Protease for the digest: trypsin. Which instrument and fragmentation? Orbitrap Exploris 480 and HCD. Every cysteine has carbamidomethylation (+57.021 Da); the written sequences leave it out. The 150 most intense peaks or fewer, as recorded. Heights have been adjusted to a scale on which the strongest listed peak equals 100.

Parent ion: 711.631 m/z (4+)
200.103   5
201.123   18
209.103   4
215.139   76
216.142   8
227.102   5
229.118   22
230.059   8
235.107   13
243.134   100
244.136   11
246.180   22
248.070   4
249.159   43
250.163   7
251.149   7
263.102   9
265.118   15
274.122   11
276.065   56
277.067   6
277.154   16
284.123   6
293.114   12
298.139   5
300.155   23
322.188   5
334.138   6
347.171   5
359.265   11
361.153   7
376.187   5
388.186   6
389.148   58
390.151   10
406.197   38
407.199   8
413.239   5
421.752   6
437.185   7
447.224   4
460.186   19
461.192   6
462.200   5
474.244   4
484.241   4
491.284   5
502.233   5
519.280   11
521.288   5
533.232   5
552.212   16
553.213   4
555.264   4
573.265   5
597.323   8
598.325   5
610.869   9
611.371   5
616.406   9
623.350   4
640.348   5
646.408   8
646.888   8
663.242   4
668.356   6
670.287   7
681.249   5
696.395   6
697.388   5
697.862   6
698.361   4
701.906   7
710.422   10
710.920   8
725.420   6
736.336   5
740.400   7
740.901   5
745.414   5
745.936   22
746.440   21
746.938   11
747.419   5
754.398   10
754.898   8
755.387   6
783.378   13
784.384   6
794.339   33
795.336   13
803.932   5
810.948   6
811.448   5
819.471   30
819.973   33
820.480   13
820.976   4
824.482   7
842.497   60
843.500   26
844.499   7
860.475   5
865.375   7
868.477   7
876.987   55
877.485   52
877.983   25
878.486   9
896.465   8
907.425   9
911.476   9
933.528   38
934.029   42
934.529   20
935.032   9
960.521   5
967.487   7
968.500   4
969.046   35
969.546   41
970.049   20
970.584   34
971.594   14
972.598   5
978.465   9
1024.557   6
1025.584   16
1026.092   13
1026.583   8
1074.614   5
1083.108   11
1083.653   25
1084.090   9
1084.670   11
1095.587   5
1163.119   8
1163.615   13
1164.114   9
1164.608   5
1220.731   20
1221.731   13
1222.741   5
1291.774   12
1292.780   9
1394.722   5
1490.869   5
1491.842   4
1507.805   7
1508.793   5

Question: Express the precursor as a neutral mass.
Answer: 2842.495 Da, from (m/z − 1.00728) × 4.

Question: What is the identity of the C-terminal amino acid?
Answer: Residue: lysine (K).

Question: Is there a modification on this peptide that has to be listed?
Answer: No, none.

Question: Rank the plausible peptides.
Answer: IEYLCDLALDFAQAHLKPEGSLLVK
Match confidence: high, 99%

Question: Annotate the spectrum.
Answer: 200.103 is int AQ; 201.123 is int SL; 209.103 is int AH; 215.139 is a2+; 216.142 is a2+ 13C; 227.102 is int PE; 229.118 is int DL; 235.107 is int DF-CO; 243.134 is b2+; 244.136 is b2+ 13C; 246.180 is y2+; 248.070 is int CD-CO; 249.159 is int YL-CO; 250.163 is int YL-CO 13C; 251.149 is int HL; 263.102 is int DF; 265.118 is int EY-CO; 274.122 is int LC; 276.065 is int CD; 277.067 is int CD 13C; 277.154 is int YL; 284.123 is int PEG; 293.114 is int EY; 300.155 is int DLA; 322.188 is int AHL; 334.138 is int DFA; 347.171 is int FAQ; 359.265 is y3+; 376.187 is int LDF; 388.186 is b3-H2O+; 389.148 is int LCD; 390.151 is int LCD 13C; 406.197 is b3+; 407.199 is b3+ 13C; 413.239 is y8-NH3++; 421.752 is y8++; 437.185 is int YLC; 447.224 is int ALDF; 460.186 is int CDLA; 461.192 is int CDLA 13C; 462.200 is int DFAQ; 484.241 is int PEGSL; 491.284 is a4+; 502.233 is int LCDL; 519.280 is b4+; 552.212 is int YLCD; 553.213 is int YLCD 13C; 597.323 is int PEGSLL; 598.325 is int PEGSLL 13C; 610.869 is y11++; 611.371 is y11++ 13C; 616.406 is y6+; 701.906 is y13-NH3++; 745.936 is y14++; 746.440 is y14++ 13C; 746.938 is y14++ 13C2; 794.339 is b6+; 795.336 is b6+ 13C; 819.471 is y15++; 819.973 is y15++ 13C; 820.480 is y15++ 13C2; 820.976 is y15++ 13C3; 824.482 is y8-H2O+; 842.497 is y8+; 843.500 is y8+ 13C; 844.499 is y8+ 13C2; 868.477 is y16-NH3++; 876.987 is y16++; 877.485 is y16++ 13C; 877.983 is y16++ 13C2; 878.486 is y16++ 13C3; 907.425 is b7+; 933.528 is y17++; 934.029 is y17++ 13C; 934.529 is y17++ 13C2; 935.032 is y17++ 13C3; 969.046 is y18++; 969.546 is y18++ 13C; 970.049 is y18++ 13C2; 970.584 is y9+; 971.594 is y9+ 13C; 972.598 is y9+ 13C2; 978.465 is b8+; 1025.584 is y19++; 1026.092 is y19++ 13C; 1083.108 is y20++; 1163.119 is y21++; 1163.615 is y21++ 13C; 1164.114 is y21++ 13C2; 1164.608 is y21++ 13C3; 1220.731 is y11+; 1221.731 is y11+ 13C; 1222.741 is y11+ 13C2; 1291.774 is y12+; 1292.780 is y12+ 13C; 1490.869 is y14+

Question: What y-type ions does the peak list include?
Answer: y2, y3, y6, y8, y9, y11, y12, y14, y15, y16, y17, y18, y19, y20 and y21.

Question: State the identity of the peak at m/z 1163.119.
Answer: m/z 1163.119, ion y21++, the last 21 residues (CDLALDFAQAHLKPEGSLLVK), charge 2+.

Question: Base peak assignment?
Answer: What appears at m/z 243.134 is b2+, namely the first 2 residues (IE), charge 1+.